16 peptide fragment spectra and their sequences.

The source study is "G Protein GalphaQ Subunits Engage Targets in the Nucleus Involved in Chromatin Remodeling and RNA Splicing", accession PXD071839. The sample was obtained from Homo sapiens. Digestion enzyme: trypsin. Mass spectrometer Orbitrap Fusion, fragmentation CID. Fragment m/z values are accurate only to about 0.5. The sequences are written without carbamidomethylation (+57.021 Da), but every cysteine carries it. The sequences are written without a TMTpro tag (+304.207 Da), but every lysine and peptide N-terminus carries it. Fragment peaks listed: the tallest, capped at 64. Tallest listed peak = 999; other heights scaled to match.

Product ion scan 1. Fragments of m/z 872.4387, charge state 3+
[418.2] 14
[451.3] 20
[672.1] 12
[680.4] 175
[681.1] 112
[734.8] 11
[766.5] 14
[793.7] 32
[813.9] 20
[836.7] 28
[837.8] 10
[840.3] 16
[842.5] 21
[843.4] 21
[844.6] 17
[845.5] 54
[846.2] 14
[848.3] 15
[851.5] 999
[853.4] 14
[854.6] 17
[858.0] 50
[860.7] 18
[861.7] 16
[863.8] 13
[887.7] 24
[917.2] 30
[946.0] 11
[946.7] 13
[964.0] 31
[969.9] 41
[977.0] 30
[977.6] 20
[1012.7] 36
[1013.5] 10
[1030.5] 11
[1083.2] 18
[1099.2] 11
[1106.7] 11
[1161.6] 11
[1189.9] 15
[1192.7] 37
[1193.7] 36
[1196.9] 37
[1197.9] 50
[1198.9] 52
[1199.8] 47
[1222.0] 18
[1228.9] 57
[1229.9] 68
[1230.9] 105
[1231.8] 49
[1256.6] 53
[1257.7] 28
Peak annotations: y1 (451.3), y8^2+ (680.4), y10^2+ (793.7), y12^2+ (887.7), b4 (842.5), b8 (1256.6), b8 13C (1257.7)
Interpretation: NFM(ox)ESTPEPRPNEWEK [high]
Modified residues: oxidation on M3; Calculated mass: 2614.2983 Da; Mass error: -1.5 ppm; From protein: Band 4.1-like protein 2 (EPB41L2, O43491); Observed mass: 2614.294 Da

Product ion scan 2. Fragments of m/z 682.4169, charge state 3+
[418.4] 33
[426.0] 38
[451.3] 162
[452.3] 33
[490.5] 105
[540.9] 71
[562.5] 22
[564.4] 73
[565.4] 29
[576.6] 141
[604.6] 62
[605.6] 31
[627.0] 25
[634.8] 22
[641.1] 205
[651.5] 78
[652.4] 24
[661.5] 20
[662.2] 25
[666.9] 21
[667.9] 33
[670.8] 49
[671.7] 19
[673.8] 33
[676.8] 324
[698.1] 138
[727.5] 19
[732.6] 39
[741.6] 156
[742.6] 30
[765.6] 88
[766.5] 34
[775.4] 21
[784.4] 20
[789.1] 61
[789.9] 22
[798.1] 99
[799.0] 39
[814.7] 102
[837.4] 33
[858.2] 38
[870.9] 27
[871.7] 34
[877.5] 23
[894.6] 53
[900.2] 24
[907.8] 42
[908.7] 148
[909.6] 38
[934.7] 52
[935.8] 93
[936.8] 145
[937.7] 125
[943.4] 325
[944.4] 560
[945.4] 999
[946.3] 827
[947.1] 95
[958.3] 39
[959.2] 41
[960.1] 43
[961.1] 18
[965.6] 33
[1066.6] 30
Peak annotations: y1 (451.3), y2 (564.4), y3 (651.5), y4 (765.6), y5 (894.6), y6 (965.6), y7 (1066.6), y9^2+ (814.7), b1 (418.4), b3^2+ (490.5), b5^2+ (576.6), b6^2+ (641.1), b7^2+ (698.1), b8^2+ (741.6), b9^2+ (798.1), precursor-H2O^3+ (676.8), y1 13C (452.3), y2 13C (565.4), y3 13C (652.4), y4 13C (766.5)
Interpretation: LKETAENSLK [high]
Modified residues: only the fixed ones; Calculated mass: 2044.2350 Da; Mass error: -3.0 ppm; From protein: Heat shock protein 105 kDa (HSPH1, Q92598); Observed mass: 2044.229 Da

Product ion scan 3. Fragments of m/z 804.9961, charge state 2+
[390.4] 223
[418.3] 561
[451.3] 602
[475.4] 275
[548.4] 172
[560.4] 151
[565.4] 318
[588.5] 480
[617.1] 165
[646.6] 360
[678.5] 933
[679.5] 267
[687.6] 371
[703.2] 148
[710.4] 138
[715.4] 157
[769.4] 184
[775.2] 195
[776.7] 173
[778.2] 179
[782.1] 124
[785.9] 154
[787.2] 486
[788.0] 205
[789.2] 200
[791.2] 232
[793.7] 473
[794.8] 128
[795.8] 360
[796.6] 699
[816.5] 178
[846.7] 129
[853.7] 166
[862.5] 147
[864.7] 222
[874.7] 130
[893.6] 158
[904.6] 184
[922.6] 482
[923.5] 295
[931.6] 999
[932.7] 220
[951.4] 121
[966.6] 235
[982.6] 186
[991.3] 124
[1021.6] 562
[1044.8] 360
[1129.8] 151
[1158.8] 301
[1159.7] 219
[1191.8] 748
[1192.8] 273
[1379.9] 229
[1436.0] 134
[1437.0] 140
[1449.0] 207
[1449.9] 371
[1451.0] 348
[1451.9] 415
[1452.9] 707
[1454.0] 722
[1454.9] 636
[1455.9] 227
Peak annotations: y1 (451.3), y2 (565.4), y3 (678.5), y4 (793.7), y5 (922.6), y6 (1021.6), y8 (1191.8), b1 (418.3), b2 (475.4), b3 (588.5), b4 (687.6), b5 (816.5), b6 (931.6), b7 (1044.8), b8 (1158.8), y2-NH3 (548.4), y5-H2O (904.6), a1 (390.4), a3 (560.4), precursor-H2O^2+ (795.8), y3 13C (679.5), y4 13C (794.8), y5 13C (923.5), b6 13C (932.7), b8 13C (1159.7), y8 13C (1192.8)
Interpretation: IGLVEDLNK [high]
Modified residues: only the fixed ones; Calculated mass: 1607.9744 Da; Mass error: +2.0 ppm; From protein: Nipped-B-like protein (NIPBL, Q6KC79); Observed mass: 1607.978 Da

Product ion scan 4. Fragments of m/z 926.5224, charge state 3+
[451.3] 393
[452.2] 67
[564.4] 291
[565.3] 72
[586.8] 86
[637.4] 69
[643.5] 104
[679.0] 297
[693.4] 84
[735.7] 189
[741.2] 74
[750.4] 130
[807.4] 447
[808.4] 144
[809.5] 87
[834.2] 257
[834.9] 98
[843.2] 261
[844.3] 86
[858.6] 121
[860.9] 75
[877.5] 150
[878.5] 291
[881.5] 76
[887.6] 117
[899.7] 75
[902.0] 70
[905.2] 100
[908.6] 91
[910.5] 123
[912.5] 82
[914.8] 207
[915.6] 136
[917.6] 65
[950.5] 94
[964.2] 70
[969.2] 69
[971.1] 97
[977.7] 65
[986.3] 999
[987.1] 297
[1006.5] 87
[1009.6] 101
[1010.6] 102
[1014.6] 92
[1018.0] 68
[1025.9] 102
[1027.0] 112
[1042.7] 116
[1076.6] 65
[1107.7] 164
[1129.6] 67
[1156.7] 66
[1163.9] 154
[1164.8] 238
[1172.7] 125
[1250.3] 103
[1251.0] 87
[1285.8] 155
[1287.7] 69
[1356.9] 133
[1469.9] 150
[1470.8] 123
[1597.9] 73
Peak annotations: y1 (451.3), y2 (564.4), y3 (693.4), y4 (750.4), y5 (807.4), y6 (878.5), y7 (1006.5), b5 (910.5), b6 (1009.6), b7 (1172.7), b8 (1285.8), b9 (1356.9), b10 (1469.9), b10^2+ (735.7), b11 (1597.9), b12^2+ (843.2), b14^2+ (950.5), b15^2+ (986.3), b16^2+ (1014.6), b18^2+ (1107.7), y8-NH3 (1076.6), y16-H2O^2+ (969.2), b12-H2O^2+ (834.2), b13-H2O^2+ (877.5), y1 13C (452.2), y2 13C (565.3), y5 13C (808.4), b10 13C (1470.8)
Interpretation: IIEYSVYLAIQSSQAGGELK [high]
Modified residues: only the fixed ones; Calculated mass: 2776.5508 Da; Mass error: -2.0 ppm; From protein: Host cell factor 1 (HCFC1, P51610); Observed mass: 2776.545 Da

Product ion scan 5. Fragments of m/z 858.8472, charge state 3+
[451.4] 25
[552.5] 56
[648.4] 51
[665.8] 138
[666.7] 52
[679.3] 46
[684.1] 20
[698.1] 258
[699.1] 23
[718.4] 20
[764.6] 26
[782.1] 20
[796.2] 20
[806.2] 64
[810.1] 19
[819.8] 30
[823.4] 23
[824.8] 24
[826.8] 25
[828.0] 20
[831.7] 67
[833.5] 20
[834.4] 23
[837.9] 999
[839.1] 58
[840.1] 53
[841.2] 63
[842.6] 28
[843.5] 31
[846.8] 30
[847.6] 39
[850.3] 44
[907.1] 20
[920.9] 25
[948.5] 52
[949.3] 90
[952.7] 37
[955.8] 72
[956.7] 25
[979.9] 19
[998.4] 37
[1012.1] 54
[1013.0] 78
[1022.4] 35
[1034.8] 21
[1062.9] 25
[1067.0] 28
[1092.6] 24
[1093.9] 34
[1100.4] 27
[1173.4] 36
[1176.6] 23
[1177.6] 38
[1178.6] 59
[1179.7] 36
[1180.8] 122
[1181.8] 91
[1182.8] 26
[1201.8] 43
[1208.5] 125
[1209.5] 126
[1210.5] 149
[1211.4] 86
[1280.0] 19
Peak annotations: y1 (451.4), y4 (764.6), y8 (1180.8), y13^2+ (998.4), y15^2+ (1100.4), b4 (679.3), b8^2+ (698.1), b13^2+ (955.8), y13^3+ or y3 (665.8), y8 13C (1181.8)
Interpretation: AGM(ox)VPSKVPTSMVLTK [high]
Modified residues: oxidation on M3; Calculated mass: 2573.5106 Da; Mass error: +3.5 ppm; From protein: Mitochondrial antiviral-signaling protein (MAVS, Q7Z434); Observed mass: 2573.520 Da

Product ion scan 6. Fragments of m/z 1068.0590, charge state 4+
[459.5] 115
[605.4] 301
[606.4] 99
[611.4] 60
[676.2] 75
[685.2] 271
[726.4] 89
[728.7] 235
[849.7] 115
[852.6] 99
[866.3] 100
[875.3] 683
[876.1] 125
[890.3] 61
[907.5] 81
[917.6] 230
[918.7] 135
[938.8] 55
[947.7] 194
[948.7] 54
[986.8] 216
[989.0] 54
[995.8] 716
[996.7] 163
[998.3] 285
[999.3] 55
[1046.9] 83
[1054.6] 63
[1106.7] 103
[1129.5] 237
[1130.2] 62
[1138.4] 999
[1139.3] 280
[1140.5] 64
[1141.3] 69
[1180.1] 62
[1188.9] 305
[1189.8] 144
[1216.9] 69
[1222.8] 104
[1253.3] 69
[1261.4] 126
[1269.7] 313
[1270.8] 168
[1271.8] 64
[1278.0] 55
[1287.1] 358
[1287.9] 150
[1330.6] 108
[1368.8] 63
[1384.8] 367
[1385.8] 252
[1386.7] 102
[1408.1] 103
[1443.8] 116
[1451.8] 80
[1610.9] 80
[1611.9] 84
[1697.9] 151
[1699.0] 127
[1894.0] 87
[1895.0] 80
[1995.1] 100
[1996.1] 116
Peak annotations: y3 (605.4), y7 (917.6), y7^2+ (459.5), y12 (1368.8), y12^2+ (685.2), y13^2+ (728.7), y16^2+ (875.3), y19^2+ (995.8), y22^2+ (1138.4), y23^2+ (1188.9), y25^2+ (1287.1), y26^2+ (1330.6), b8 (1106.7), b9 (1269.7), b10 (1384.8), b12 (1610.9), b13 (1697.9), b15 (1894.0), b16 (1995.1), b22^2+ (1261.4), b25^2+ (1408.1), y19-H2O^2+ or y8-H2O (986.8), y7 13C (918.7), b9 13C (1270.8), b10 13C (1385.8), b12 13C (1611.9), b13 13C (1699.0), b15 13C (1895.0), b16 13C (1996.1)
Interpretation: AMVADNSLYDPESPVTPSTPGSPPVSPGPLSPGGTPGK [fairly high]
Modified residues: only the fixed ones; Calculated mass: 4268.1808 Da; Mass error: +6.1 ppm; From protein: RELT-like protein 1 (RELL1, Q8IUW5); Observed mass: 4268.207 Da

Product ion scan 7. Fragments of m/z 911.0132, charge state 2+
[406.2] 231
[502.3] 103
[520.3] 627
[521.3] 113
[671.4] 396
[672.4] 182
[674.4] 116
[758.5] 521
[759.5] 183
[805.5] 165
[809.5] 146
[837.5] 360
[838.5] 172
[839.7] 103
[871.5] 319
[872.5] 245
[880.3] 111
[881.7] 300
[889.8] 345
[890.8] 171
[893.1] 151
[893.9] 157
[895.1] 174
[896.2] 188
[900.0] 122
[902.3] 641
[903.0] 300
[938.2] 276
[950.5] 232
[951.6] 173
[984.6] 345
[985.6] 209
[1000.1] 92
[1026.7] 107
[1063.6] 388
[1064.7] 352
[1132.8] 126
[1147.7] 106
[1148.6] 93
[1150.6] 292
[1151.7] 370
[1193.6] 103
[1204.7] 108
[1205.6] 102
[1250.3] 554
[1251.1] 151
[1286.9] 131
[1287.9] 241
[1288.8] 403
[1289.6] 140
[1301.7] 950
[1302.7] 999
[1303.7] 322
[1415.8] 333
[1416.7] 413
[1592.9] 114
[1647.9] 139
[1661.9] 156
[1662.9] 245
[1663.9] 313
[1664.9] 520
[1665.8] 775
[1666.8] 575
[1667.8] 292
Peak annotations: y6 (671.4), y7 (758.5), y8 (871.5), y9 (984.6), y10 (1147.7), y11 (1204.7), y12 (1301.7), y13 (1415.8), b1 (406.2), b2 (520.3), b4 (674.4), b5 (837.5), b6 (950.5), b7 (1063.6), b8 (1150.6), b2-H2O (502.3), a5 (809.5), precursor-H2O^2+ (902.3), b2 13C (521.3), y6 13C (672.4), y7 13C (759.5), b5 13C (838.5), b6 13C (951.6), y9 13C (985.6), y10 13C (1148.6), y11 13C (1205.6)
Interpretation: TNPGYLLSPVTAQR [high]
Modified residues: only the fixed ones; Calculated mass: 1820.0117 Da; Mass error: +0.1 ppm; From protein: Phosphatidylinositol 4-phosphate 3-kinase C2 domain-containing subunit alpha (PIK3C2A, O00443); Observed mass: 1820.012 Da

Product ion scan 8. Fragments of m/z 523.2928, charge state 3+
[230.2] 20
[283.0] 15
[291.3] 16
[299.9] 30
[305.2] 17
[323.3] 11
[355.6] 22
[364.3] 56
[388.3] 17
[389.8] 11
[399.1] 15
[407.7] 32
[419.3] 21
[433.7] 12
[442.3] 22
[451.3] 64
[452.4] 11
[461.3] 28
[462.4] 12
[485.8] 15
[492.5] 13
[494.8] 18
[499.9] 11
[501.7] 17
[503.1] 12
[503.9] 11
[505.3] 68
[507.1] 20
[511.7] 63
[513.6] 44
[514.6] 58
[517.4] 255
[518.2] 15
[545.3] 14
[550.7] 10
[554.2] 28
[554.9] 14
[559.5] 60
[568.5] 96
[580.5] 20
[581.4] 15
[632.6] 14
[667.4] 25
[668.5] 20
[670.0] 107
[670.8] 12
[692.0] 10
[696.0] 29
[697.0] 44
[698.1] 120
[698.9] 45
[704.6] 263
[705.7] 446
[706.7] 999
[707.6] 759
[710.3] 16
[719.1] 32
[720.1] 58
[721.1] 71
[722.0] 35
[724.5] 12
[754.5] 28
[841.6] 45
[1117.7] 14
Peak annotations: y3 (667.4), y4 (754.5), y5 (841.6), y7^2+ (554.2), b1 (461.3), b2^2+ (299.9), b4^2+ (407.7), b7^2+ (559.5), b5-H2O^2+ (442.3), precursor-H2O^3+ (517.4), b1 13C (462.4)
Interpretation: RHESSSEK [fairly high]
Modified residues: only the fixed ones; Calculated mass: 1566.8611 Da; Mass error: -2.9 ppm; From protein: Filaggrin (FLG, P20930); Observed mass: 1566.857 Da

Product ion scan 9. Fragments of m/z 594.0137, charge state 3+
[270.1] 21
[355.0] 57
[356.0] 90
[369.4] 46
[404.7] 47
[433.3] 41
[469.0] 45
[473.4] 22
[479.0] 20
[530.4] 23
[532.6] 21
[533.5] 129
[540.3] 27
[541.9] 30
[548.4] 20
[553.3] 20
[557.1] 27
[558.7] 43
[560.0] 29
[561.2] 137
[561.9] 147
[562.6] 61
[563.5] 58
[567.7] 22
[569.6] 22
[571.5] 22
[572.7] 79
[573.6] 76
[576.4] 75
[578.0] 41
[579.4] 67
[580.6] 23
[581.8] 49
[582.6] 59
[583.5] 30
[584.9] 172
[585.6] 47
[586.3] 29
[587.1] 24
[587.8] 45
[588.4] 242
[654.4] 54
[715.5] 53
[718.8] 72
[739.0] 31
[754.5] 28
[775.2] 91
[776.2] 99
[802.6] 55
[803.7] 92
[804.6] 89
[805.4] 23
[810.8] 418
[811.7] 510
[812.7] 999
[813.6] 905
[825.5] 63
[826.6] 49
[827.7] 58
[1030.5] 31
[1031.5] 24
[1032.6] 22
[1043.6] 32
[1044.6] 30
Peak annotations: y6 (715.5), y9 (1043.6), b4^2+ (533.5), b6^2+ (654.4), b8^2+ (775.2), b9^2+ (803.7), precursor-H2O^3+ (588.4)
Interpretation: KAQENQQIGR [fairly high]
Modified residues: only the fixed ones; Calculated mass: 1779.0248 Da; Mass error: -3.1 ppm; From protein: Triacylglycerol hydrolase DDHD2 (DDHD2, O94830); Observed mass: 1779.019 Da

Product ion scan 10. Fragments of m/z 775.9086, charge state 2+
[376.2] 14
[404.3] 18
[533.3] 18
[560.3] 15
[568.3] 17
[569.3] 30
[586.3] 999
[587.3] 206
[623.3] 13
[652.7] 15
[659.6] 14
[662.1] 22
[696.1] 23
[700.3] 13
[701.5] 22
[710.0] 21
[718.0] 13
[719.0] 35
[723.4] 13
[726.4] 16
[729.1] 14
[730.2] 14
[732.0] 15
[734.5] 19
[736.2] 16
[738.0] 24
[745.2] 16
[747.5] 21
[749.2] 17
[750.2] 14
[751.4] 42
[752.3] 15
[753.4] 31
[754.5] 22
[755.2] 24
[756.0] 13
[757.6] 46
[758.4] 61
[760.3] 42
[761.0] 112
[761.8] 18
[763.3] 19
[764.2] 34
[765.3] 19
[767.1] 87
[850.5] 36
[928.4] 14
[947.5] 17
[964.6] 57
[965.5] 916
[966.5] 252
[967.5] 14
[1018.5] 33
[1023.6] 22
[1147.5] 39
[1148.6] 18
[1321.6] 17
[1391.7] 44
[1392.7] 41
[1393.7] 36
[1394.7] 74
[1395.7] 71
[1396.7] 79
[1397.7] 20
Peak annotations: y5 (586.3), y6 (701.5), b6 (751.4), b7 (850.5), b8 (965.5), y5-NH3 (569.3), precursor-H2O^2+ (767.1), y5 13C (587.3), b6 13C (752.3), b8 13C (966.5)
Interpretation: GSSSGAVDPSVQR [fairly high]
Modified residues: only the fixed ones; Calculated mass: 1549.8021 Da; Mass error: +0.4 ppm; From protein: Sterol regulatory element-binding protein 2 (SREBF2, Q12772); Observed mass: 1549.803 Da

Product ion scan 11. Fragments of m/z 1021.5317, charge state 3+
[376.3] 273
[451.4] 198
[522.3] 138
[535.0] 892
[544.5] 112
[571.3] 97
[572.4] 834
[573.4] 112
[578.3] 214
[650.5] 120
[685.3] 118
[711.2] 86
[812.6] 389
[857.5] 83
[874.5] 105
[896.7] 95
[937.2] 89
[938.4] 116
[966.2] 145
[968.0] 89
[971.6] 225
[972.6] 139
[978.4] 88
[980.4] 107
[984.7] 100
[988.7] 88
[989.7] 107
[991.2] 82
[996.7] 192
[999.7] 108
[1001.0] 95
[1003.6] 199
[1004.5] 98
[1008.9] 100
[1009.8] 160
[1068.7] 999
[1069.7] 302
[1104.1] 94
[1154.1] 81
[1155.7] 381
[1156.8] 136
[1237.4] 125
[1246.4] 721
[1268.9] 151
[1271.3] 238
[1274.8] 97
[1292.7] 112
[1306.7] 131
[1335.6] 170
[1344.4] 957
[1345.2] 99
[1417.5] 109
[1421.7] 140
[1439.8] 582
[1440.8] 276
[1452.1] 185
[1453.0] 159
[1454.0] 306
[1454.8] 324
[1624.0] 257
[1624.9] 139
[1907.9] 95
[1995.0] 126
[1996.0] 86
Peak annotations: y1 (451.4), y3 (650.5), y5 (874.5), y6 (971.6), y7 (1068.7), y7^2+ (535.0), y8 (1155.7), y8^2+ (578.3), y9 (1268.9), y12 (1624.0), y12^2+ (812.6), y15^2+ (980.4), y18^2+ (1154.1), y20^2+ (1246.4), y22^2+ (1344.4), y22^3+ (896.7), b1 (376.3), b3 (572.4), b6 (857.5), b10 (1292.7), b11 (1439.8), b15 (1907.9), b16 (1995.0), b21^2+ (1271.3), b22^2+ (1306.7), y20-H2O^2+ (1237.4), b7-H2O (999.7), a3 (544.5), b3 13C (573.4), y6 13C (972.6), y7 13C (1069.7), y8 13C (1156.8), b11 13C (1440.8), y12 13C (1624.9), b16 13C (1996.0)
Interpretation: APVPSTCSSTFPEELSPPSHQAK [high]
Modified residues: only the fixed ones; Calculated mass: 3061.5676 Da; Mass error: +1.9 ppm; From protein: Nuclear mitotic apparatus protein 1 (NUMA1, Q14980); Observed mass: 3061.573 Da

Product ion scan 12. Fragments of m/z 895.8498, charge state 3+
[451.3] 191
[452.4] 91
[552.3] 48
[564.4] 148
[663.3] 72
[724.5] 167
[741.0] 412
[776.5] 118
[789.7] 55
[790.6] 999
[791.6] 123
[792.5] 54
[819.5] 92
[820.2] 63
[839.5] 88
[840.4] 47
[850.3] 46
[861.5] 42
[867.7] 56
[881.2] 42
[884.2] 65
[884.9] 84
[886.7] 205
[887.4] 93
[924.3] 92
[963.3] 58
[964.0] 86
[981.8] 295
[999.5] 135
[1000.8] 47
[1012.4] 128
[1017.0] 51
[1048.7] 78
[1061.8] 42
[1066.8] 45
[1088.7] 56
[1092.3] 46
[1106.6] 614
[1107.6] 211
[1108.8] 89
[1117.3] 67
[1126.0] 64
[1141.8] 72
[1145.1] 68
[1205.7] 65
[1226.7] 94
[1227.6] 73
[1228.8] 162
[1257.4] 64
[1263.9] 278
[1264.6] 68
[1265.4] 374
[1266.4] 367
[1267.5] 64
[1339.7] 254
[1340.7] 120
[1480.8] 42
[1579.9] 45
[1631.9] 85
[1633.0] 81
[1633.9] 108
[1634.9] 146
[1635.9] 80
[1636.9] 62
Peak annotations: y1 (451.3), y2 (552.3), y4 (724.5), y5 (839.5), y8 (1106.6), y9 (1205.7), y10^2+ (819.5), y15^2+ (1012.4), y16^2+ (1061.8), y17^2+ (1126.0), b2 (564.4), b3 (663.3), b8 (1048.7), b9 (1480.8), b9^2+ (741.0), b10 (1579.9), b10^2+ (790.6), b12^2+ (867.7), b13^2+ (924.3), b14^2+ (981.8), b15^2+ (1017.0), y8-H2O (1088.7), y5 13C (840.4), y8 13C (1107.6)
Interpretation: MQVGGDGVKVPGIDATTK [high]
Modified residues: only the fixed ones; Calculated mass: 2684.5353 Da; Mass error: -2.9 ppm; From protein: Neuroblast differentiation-associated protein AHNAK (AHNAK, Q09666); Observed mass: 2684.528 Da

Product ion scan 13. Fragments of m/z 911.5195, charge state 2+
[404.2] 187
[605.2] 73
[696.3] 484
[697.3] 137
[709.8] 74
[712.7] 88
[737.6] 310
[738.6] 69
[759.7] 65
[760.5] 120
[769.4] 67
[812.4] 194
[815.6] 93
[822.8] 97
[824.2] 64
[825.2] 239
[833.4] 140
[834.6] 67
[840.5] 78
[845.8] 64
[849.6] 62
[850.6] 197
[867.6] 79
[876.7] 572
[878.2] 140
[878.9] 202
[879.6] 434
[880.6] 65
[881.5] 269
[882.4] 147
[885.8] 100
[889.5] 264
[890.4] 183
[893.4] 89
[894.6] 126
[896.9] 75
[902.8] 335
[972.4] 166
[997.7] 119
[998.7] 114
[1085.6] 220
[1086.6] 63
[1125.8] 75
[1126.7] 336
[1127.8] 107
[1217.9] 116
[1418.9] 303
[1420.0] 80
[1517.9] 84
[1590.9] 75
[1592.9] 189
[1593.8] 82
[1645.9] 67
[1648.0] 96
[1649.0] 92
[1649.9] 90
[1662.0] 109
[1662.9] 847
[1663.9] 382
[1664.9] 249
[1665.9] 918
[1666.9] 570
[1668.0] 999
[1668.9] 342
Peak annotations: y3 (404.2), y5 (696.3), y7 (972.4), y8 (1085.6), b1 (737.6), b2 (850.6), b3 (997.7), b4 (1126.7), b6 (1418.9), b7^2+ (760.5), b8 (1648.0), precursor-H2O^2+ (902.8), y5 13C (697.3), b1 13C (738.6), y8 13C (1086.6), b4 13C (1127.8), b6 13C (1420.0), b8 13C (1649.0)
Interpretation: KIFEYETQR [high]
Modified residues: only the fixed ones; Calculated mass: 1821.0282 Da; Mass error: -2.0 ppm; From protein: Emerin (EMD, P50402); Observed mass: 1821.024 Da

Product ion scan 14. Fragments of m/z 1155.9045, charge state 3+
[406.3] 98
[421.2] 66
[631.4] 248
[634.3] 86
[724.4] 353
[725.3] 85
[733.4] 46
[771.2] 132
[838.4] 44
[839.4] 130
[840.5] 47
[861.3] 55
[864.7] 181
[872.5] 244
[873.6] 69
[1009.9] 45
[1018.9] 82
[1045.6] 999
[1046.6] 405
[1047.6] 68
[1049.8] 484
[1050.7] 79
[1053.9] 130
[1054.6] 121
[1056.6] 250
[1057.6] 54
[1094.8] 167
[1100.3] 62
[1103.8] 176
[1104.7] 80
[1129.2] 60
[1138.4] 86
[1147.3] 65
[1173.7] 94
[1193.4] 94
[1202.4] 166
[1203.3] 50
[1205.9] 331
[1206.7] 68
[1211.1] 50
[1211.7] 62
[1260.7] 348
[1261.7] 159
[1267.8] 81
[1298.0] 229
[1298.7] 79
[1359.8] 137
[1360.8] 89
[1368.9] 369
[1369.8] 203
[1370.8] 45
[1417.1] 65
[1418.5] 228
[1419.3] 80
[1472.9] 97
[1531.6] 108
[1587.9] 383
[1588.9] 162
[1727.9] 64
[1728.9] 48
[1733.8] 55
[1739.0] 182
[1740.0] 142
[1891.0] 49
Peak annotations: y5 (634.3), y6 (733.4), y10 (1045.6), y11 (1173.7), y12 (1260.7), y13 (1359.8), y17 (1727.9), y17^2+ (864.7), y20^2+ (1049.8), y21^2+ (1100.3), y23^2+ (1205.9), y25^2+ (1298.0), y28^2+ (1418.5), b1 (406.3), b3 (631.4), b6 (872.5), b8 (1056.6), b10 (1267.8), b11 (1368.9), b14 (1739.0), b17^2+ (1018.9), b19^2+ (1103.8), b20^2+ (1147.3), b21^2+ (1211.1), b19-H2O^2+ (1094.8), b20-H2O^2+ (1138.4), b21-H2O^2+ (1202.4), y10 13C (1046.6), b8 13C (1057.6), y12 13C (1261.7), y13 13C (1360.8), y17 13C (1728.9), b14 13C (1740.0)
Interpretation: TPQPGSPSPNTPCLPEAAVSQPGSAVASDWR [fairly high]
Modified residues: only the fixed ones; Calculated mass: 3464.6955 Da; Mass error: -1.1 ppm; From protein: Telomere length regulation protein TEL2 homolog (TELO2, Q9Y4R8); Observed mass: 3464.692 Da

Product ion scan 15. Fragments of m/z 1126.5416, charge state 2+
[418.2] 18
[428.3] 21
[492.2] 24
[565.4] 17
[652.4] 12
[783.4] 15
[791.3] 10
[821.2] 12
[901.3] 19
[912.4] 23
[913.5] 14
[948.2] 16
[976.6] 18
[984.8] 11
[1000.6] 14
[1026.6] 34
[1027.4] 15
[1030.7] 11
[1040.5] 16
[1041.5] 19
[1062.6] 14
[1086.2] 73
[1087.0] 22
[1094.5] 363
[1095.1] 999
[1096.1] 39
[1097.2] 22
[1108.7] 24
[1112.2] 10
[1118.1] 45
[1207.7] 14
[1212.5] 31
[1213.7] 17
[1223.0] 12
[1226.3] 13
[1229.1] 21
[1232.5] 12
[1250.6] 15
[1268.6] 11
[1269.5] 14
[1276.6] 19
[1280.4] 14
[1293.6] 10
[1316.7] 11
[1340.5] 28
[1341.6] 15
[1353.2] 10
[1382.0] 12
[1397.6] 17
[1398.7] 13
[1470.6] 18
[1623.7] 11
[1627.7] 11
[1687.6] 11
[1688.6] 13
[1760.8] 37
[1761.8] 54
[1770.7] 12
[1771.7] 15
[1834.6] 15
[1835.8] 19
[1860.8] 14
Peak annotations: y4 (492.2), y12 (1340.5), b5 (912.4), b6 (1026.6), b7 (1212.5), b13 (1760.8), b5 13C (913.5), b6 13C (1027.4), b7 13C (1213.7), y12 13C (1341.6)
Interpretation: LFSMENWGGATFDVAM(ox)R [fairly high]
Modified residues: oxidation on M16; Calculated mass: 2251.0727 Da; Mass error: -1.8 ppm; From protein: Pyruvate carboxylase, mitochondrial (PC, P11498); Observed mass: 2251.069 Da

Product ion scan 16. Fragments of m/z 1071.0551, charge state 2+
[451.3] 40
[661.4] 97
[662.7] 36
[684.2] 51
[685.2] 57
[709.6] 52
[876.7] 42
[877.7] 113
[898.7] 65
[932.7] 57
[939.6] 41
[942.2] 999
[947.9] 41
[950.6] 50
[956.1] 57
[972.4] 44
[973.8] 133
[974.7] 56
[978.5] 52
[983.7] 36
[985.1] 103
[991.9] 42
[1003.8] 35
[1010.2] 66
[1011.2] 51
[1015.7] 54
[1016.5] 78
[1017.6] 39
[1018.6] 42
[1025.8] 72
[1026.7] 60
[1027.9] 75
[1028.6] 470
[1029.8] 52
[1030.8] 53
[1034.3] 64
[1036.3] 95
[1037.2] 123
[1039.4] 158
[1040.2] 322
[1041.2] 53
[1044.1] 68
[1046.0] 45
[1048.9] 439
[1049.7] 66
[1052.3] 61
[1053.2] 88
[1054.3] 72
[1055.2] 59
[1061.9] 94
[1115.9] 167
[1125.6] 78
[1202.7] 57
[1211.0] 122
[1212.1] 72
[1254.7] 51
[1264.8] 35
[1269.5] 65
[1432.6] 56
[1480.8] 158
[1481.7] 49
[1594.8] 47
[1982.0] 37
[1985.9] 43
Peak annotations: y1 (451.3), y3 (709.6), y5 (939.6), y7 (1125.6), y8 (1254.7), y10 (1480.8), y11 (1594.8), b3 (661.4), b6 (1016.5), b8 (1202.7), b10 (1432.6), precursor-H2O^2+ (1061.9), b6 13C (1017.6), y10 13C (1481.7)
Interpretation: ELNPEEGEMVEEK [fairly high]
Modified residues: only the fixed ones; Calculated mass: 2140.0855 Da; Mass error: +4.7 ppm; From protein: Microtubule-actin cross-linking factor 1, isoforms 6/7 (MACF1, O94854); Observed mass: 2140.096 Da